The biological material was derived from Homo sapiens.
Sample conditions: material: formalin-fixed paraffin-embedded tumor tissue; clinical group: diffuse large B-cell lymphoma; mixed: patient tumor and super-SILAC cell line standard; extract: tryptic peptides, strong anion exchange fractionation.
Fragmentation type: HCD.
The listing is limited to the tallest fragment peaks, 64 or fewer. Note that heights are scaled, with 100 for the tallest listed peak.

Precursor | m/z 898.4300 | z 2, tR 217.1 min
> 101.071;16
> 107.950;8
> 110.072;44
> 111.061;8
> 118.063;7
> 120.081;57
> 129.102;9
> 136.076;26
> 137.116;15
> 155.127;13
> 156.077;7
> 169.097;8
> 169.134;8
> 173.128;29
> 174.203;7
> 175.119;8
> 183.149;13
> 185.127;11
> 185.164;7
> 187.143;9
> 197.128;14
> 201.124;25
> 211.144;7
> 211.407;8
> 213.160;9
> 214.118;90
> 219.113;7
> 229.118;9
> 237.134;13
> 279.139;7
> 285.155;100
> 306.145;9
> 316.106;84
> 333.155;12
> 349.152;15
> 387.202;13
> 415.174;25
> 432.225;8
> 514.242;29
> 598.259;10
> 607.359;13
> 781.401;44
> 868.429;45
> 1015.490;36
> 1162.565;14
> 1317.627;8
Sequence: VNAFSN[Deamidated]FFSGPIVVHC[Carbamidomethyl] 0.85 / VNAFSNFFSGPIVVHC[Carbamidomethyl] via the M+1 peak 0.10
A deamidated peptide is hard to tell from a heavier isotope of the unmodified one.
Chemical formula: C83H118N20O23S; Theoretical neutral mass: 1794.8399 Da; Matched intensity: 68%; Cleavages seen: 10 of 15; Protein: Receptor-type tyrosine-protein phosphatase C (PTPRC, P08575); Protein positions: 838-853; Neutral mass: 1794.845 Da
Ion assignments under the best match: {"b3": 285.155, "b2": 214.118, "y2": 316.106, "immonium F": 120.081, "y8": 868.429, "immonium H": 110.072, "y7": 781.401, "y9": 1015.490, "y4": 514.242, "y3": 415.174, "y10": 1162.565, "int(VH)": 237.134, "int(PI-CO)": 183.149, "int(NAF)": 333.155, "int(AFS)": 306.145, "int(IV)": 213.160, "b4": 432.225, "int(AF)": 219.113, "int(PI)": 211.144, "int(IV-CO)": 185.164}